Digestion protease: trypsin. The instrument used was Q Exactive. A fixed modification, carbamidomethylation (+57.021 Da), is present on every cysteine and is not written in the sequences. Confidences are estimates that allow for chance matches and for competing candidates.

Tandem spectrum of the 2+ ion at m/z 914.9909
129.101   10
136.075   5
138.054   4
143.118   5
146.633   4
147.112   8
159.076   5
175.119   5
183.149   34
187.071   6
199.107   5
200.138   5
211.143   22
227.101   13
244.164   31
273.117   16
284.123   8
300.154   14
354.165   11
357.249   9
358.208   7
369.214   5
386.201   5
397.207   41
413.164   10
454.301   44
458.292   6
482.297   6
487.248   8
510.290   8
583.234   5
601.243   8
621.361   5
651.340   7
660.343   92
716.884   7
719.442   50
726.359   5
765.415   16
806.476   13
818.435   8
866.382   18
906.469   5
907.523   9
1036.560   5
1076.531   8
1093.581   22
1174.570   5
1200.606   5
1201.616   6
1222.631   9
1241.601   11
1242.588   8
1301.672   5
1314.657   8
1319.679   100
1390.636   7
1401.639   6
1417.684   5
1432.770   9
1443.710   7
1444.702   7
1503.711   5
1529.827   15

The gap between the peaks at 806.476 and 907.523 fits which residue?
The gap is 101.047, which matches threonine (T), residue mass 101.048.

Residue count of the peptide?
18 amino acid residues.

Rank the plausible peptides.
ADIPLPEGETSPPAPPLK
Conf.: 99%

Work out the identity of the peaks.
y1-H2O = 129.101, y1 = 147.112, a2 = 159.076, IP-CO internal = 183.149, b2 = 187.071, PE-CO internal = 199.107, IP internal = 211.143, PE internal = 227.101, PEG internal = 284.123, b3 = 300.154, y3 = 357.249, a4 = 369.214, b4 = 397.207, PEGE internal = 413.164, y4 = 454.301, a5 = 482.297, b5 = 510.290, PEGETS internal = 601.243, y13-H2O²⁺ = 651.340, y13²⁺ = 660.343, y14²⁺ = 716.884, y7 = 719.442, y15²⁺ = 765.415, y8 = 806.476, prec-NH3²⁺ = 906.469, y9 = 907.523, y10 = 1036.560, y11 = 1093.581, y12 = 1222.631, y13-H2O = 1301.672, y13 = 1319.679, y14 = 1432.770, y15 = 1529.827
Looks chimeric with: ASNLENSTYDLYTIPK (2+), giving y2 = 244.164, b3 = 273.117, b4 = 386.201, y5 = 621.361, y10 = 1200.606, y11 = 1314.657